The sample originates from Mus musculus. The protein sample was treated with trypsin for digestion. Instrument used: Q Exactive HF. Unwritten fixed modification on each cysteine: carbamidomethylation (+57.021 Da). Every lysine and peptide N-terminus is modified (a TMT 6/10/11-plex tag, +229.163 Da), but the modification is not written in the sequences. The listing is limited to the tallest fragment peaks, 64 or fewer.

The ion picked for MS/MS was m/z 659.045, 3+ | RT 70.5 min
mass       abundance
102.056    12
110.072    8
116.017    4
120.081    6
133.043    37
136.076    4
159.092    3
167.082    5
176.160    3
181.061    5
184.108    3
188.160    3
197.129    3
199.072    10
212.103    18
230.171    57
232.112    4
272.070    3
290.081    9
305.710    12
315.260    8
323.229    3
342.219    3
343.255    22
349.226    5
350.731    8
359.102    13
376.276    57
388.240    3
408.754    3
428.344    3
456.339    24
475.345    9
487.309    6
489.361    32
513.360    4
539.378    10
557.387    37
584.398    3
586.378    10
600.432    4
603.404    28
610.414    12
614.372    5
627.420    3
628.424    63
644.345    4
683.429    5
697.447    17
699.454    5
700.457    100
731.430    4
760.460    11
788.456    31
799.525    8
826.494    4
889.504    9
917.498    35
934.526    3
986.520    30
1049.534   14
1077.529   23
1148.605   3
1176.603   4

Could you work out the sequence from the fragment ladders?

Precursor m/z 659.045, charge 3+, neutral mass 1974.113 Da.

y ladder, starting at 19.018 for water plus a proton, read from the C-terminus:
y1 376.276: +357.258 = K(+229.16)
y2 489.361: +113.085 = L/I
y3 603.404: +114.043 = N
y4 700.457: +97.053 = P
y5 799.525: +99.068 = V
Last y -> MH+ (whole peptide): 1175.60 = a gap, left open

b series read N-terminus first; origin at a proton (1.007):
b1 343.255: +342.248 = L/I with the terminal +229.16
b2 456.339: +113.084 = L/I
b3 557.387: +101.048 = T
b4 628.424: +71.037 = A
b5 788.456: +160.032 = C(+57.02)
b6 917.498: +129.042 = E
b7 1077.529: +160.031 = C(+57.02)
b8 1176.603: +99.074 = V

Result: LLTACECVVPNLK, 1974.105 Da (calculated). The mass differences alone cannot distinguish L from I.

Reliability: very high, 99%
Matched peaks:
- 102.056: imm. E
- 133.043: imm. C(cam)
- 184.108: internal PN-CO
- 197.129: internal VP
- 212.103: internal PN
- 230.171: tag ion
- 272.070: internal CE-H2O
- 290.081: internal CE
- 315.260: a1
- 342.219: y4-NH3(2+)
- 343.255: b1
- 350.731: y4(2+)
- 376.276: y1
- 428.344: a2
- 456.339: b2
- 489.361: y2
- 539.378: b3-H2O
- 557.387: b3
- 586.378: y3-NH3
- 600.432: a4
- 603.404: y3
- 610.414: b4-H2O
- 628.424: b4
- 683.429: y4-NH3
- 700.457: y4
- 760.460: a5
- 788.456: b5
- 799.525: y5
- 889.504: a6
- 917.498: b6
- 1049.534: a7
- 1077.529: b7
- 1148.605: a8
- 1176.603: b8